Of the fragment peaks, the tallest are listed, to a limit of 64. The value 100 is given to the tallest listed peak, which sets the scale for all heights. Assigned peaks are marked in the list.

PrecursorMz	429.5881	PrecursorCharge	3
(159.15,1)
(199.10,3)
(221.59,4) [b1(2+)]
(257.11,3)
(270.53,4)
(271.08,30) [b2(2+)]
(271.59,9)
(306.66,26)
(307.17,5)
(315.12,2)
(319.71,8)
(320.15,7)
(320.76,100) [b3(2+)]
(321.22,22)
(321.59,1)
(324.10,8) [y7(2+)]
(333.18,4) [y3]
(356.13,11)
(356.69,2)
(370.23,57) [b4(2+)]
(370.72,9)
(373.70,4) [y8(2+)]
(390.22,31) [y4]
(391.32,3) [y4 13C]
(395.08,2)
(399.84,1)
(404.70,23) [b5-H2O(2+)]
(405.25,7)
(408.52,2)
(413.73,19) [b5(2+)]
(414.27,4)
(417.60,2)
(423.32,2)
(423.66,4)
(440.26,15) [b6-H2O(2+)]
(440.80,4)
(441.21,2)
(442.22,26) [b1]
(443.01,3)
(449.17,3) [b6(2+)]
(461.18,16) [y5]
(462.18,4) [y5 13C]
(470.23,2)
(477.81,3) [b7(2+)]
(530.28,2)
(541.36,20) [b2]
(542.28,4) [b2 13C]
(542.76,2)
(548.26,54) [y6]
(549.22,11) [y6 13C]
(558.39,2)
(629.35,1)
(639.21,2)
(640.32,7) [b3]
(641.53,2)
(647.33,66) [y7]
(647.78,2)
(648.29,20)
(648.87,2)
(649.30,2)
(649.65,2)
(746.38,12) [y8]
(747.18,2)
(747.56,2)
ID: (+304.21)-HVVVSAGGTR
Estimated probability: 99%
Lower-ranked matches: none
Matched intensity: 73%
Cleavages seen: 7 of 9
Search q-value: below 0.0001
From protein: Coenzyme A biosynthesis bifunctional protein CoaBC (coaBC, A0A291Q443)
Protein positions: 190-199
Observed mass: 1285.742 Da

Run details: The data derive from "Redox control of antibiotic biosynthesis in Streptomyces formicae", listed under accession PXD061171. The analysed material came from Streptomyces formicae. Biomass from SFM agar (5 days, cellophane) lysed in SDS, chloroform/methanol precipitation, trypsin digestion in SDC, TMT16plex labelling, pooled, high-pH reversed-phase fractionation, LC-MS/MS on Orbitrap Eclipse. The proteins had been digested by trypsin. MS/MS on Orbitrap Eclipse, fragmentation by CID. Fragment masses are of low resolution, good to about 0.5 m/z.